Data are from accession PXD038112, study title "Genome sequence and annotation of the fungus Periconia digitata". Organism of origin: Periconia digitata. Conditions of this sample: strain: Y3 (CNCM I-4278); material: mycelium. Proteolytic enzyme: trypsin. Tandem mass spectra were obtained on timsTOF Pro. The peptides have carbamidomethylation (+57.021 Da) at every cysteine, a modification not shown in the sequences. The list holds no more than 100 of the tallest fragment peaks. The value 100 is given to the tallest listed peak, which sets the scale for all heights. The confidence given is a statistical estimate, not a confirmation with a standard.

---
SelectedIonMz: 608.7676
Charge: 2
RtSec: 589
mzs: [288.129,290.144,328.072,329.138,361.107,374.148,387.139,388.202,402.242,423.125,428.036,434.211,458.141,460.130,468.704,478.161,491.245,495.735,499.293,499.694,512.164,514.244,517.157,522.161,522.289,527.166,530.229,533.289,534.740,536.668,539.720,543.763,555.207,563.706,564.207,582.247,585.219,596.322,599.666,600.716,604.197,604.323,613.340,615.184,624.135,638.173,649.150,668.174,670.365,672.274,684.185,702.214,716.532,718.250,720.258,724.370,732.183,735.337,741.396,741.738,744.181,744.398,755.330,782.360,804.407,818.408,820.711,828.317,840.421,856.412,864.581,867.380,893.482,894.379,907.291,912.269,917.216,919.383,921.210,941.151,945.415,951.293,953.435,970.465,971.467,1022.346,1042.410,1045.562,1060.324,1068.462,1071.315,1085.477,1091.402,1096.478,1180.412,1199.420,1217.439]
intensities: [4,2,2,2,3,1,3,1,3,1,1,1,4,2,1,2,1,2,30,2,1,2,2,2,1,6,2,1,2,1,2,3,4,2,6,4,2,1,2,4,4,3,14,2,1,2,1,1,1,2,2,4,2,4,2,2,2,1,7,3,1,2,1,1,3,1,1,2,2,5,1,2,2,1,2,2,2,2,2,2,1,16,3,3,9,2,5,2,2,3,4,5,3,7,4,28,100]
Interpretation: MDNDQNPNIR
Posterior probability: 0.99
Theoretical neutral mass: 1215.5302 Da | Explained intensity: 24% | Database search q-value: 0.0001 | Species: Periconia digitata | Precursor neutral mass: 1215.521 Da | Order taken from the database: N8-I9
Annotated peaks:
  361.107 b3
  402.242 y3
  458.141 b4-H2O
  499.293 y4
  534.740 y9-NH3++
  596.322 y5-NH3
  604.197 b5
  613.340 y5
  718.250 b6
  724.370 y6-NH3
  741.396 y6
  856.412 y7
  953.435 y8-NH3
  970.465 y8
  1042.410 b9
  1068.462 y9-NH3
  1085.477 y9